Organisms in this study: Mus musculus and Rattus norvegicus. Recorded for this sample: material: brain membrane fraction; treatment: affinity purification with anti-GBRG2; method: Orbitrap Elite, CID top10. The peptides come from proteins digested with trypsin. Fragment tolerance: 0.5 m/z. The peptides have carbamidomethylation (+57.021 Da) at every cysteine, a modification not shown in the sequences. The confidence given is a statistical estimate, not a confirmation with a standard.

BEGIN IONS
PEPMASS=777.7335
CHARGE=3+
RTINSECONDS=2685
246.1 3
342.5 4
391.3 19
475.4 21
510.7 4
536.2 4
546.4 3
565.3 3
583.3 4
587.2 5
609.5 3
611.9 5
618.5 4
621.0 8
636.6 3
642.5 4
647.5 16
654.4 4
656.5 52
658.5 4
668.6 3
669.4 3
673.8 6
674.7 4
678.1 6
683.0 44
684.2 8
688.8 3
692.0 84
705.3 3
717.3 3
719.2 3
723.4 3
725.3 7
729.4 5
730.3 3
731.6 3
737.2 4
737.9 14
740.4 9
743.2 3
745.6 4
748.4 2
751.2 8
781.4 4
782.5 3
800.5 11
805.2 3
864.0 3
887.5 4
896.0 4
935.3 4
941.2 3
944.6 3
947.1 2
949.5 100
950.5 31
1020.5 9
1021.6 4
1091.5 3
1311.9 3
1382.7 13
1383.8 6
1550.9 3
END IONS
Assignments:
| m/z | ion |
|---|---|
| 246.1 | y2 |
| 587.2 | y5 |
| 781.4 | y7 |
| 391.3 | y7^2 |
| 949.5 | y9 |
| 475.4 | y9^2 |
| 1020.5 | y10 |
| 510.7 | y10^2 |
| 1091.5 | y11 |
| 546.4 | y11^2 |
| 658.5 | b6 |
| 729.4 | b7 |
| 800.5 | b8 |
| 887.5 | b9 |
| 944.6 | b10 |
| 621.0 | b13^2 |
| 656.5 | b14^2 |
| 1382.7 | b15 |
| 692.0 | b15^2 |
| 740.4 | b16^2 |
| 1550.9 | b17 |
| 611.9 | b13-H2O^2 |
| 647.5 | b14-H2O^2 |
| 683.0 | b15-H2O^2 |
| 864.0 | b19-H2O^2 |
| 730.3 | b7 13C |
| 950.5 | y9 13C |
| 1021.6 | y10 13C |
| 1383.8 | b15 13C |
Interpretation: RGSFPLAASGPAQAAPAPPPEDAR
Probability: 99%
Modifications: none
Theoretical neutral mass: 2330.1767 Da
Matched intensity: 77%
Bonds covered: 12 of 23
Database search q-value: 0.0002
Protein match: Polyisoprenoid diphosphate/phosphate phosphohydrolase PLPP6 (Plpp6, Q9D4F2)
Protein positions: 65-88
Taxon: Mus musculus
Measured neutral mass: 2330.179 Da